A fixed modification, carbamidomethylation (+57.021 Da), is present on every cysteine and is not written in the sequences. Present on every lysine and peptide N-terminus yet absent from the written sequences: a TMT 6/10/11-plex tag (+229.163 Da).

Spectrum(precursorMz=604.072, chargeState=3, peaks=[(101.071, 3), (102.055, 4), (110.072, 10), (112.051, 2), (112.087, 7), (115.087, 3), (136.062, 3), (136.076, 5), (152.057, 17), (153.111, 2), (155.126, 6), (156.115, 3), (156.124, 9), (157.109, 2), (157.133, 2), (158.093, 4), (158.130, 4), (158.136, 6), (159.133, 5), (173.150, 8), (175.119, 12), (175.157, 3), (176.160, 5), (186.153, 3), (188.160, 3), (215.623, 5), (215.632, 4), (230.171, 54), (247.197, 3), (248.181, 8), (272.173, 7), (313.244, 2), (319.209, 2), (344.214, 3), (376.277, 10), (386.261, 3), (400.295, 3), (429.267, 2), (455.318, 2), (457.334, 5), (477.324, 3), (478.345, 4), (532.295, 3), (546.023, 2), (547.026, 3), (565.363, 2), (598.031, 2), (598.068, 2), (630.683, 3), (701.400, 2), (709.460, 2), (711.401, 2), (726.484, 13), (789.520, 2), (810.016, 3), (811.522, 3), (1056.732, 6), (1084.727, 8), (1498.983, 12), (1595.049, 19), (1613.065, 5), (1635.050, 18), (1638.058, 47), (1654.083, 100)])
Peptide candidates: {"KVIREPKPR": "90%"}
Mods: only the fixed ones
Calculated monoisotopic mass: 1809.1921 Da
Bond coverage: 5 of 8
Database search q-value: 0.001
Neutral mass: 1809.194 Da
Matched peaks: 230.171 [tag ion], 726.484 [y4], 175.119 [y1], 1084.727 [b5], 272.173 [y2], 112.087 [imm(R-NH3)], 1056.732 [a5], 102.055 [imm(E)], 478.345 [b4^2], 158.093 [y1-NH3], 400.295 [b3^2], 157.109 [y1-H2O], 709.460 [y4-NH3], 598.068 [prec-H2O^3]

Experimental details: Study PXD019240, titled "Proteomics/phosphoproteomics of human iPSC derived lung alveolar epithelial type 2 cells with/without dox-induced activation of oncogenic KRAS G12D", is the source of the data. Material from Homo sapiens was analysed. Conditions of this sample: strain: iPSC line with NKX2-1 GFP and SFTPC tdTomato reporters; material: iPSC-derived alveolar epithelial type 2 cells; genotype: doxycycline-inducible KRAS G12D in AAVS1; extract: whole proteome; tmt mix: doxycycline vs vehicle. Peptides were generated by digestion with trypsin. What were the spectra measured on? Q Exactive HF-X. Where isotope peaks gave a fragment's charge, it was converted to its singly charged m/z.